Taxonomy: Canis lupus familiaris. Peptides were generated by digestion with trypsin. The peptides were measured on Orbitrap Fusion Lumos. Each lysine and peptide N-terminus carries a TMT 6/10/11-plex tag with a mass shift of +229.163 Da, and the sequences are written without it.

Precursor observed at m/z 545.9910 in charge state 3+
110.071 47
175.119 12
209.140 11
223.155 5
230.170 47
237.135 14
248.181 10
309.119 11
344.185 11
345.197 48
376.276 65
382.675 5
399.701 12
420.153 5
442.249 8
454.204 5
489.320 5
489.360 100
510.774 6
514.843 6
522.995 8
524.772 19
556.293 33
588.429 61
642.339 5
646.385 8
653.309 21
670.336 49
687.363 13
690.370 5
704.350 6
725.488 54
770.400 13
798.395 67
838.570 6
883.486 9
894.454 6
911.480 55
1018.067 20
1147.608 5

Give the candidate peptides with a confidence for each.
DPNNQLHVIK
Posterior probability: 99%
Other candidates: n/a

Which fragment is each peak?
imm H at 110.071; int HV-CO at 209.140; whole tag at 230.170; int HV at 237.135; b1 at 345.197; y1 at 376.276; b2 at 442.249; int PNNQ at 454.204; y2 at 489.360; b7^2 at 524.772; b3 at 556.293; y3 at 588.429; a4 at 642.339; y9^2 at 646.385; b4-NH3 at 653.309; b4 at 670.336; int PNNQLH at 704.350; y4 at 725.488; a5 at 770.400; b5 at 798.395; y5 at 838.570; a6 at 883.486; b6-NH3 at 894.454; b6 at 911.480; b8 at 1147.608

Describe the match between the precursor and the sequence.
The error is +0.1 ppm, given a calculated m/z of 545.9909.

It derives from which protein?
Trafficking protein particle complex subunit 8 (TRAPPC8, A0A8C0SEB8), residues 57 to 66.

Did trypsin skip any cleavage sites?
No missed sites.